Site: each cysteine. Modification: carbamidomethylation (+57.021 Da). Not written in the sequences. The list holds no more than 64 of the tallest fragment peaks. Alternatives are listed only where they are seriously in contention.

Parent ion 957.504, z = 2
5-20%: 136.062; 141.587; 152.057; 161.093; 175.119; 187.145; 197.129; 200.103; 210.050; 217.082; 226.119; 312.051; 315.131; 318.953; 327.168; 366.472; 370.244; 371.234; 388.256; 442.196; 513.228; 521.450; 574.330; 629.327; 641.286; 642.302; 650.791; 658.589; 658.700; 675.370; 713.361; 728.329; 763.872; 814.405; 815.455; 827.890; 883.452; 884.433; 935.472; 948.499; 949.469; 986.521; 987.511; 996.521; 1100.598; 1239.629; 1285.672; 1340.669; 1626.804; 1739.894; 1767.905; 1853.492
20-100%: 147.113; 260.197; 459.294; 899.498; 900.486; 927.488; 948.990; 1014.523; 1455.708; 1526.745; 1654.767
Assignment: TIREEGQISPQTDAQLK (secure)
Formula: C80H136N24O30 | Share of listed intensity explained: 78% | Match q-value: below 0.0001 | Measured neutral mass: 1912.993 Da
Matched peaks:
m/z 147.113: y1
m/z 260.197: y2
m/z 388.256: y3
m/z 459.294: y4
m/z 574.330: y5
m/z 675.370: y6
m/z 900.486: y8
m/z 987.511: y9
m/z 1100.598: y10
m/z 1285.672: y12
m/z 371.234: b3
m/z 629.327: b5
m/z 814.405: b7
m/z 927.488: b8
m/z 1014.523: b9
m/z 1239.629: b11
m/z 1340.669: b12
m/z 1455.708: b13
m/z 1526.745: b14
m/z 763.872: b14(2+)
m/z 1767.905: b16
m/z 884.433: b16(2+)
m/z 370.244: y3-18
m/z 883.452: y8-17
m/z 197.129: b2-18
m/z 996.521: b9-18
m/z 187.145: a2
m/z 899.498: a8
m/z 986.521: a9
m/z 1739.894: a16
m/z 948.499: precursor-18(2+)
m/z 948.990: precursor-17(2+)
m/z 200.103: int(AQ)
m/z 217.082: int(TD)
m/z 226.119: int(PQ)
m/z 315.131: int(EGQ)
m/z 327.168: int(PQT)
m/z 442.196: int(PQTD)
m/z 513.228: int(PQTDA)
m/z 641.286: int(PQTDAQ)

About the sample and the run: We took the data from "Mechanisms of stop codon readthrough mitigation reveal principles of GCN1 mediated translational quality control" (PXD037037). Species listed for the study: Caenorhabditis elegans and Homo sapiens. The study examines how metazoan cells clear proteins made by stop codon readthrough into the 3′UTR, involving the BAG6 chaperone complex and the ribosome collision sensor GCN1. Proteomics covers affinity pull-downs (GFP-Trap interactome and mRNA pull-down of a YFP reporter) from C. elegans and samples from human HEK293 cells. The peptides result from digestion with trypsin. Tandem mass spectra were obtained on Q Exactive HF by means of HCD fragmentation.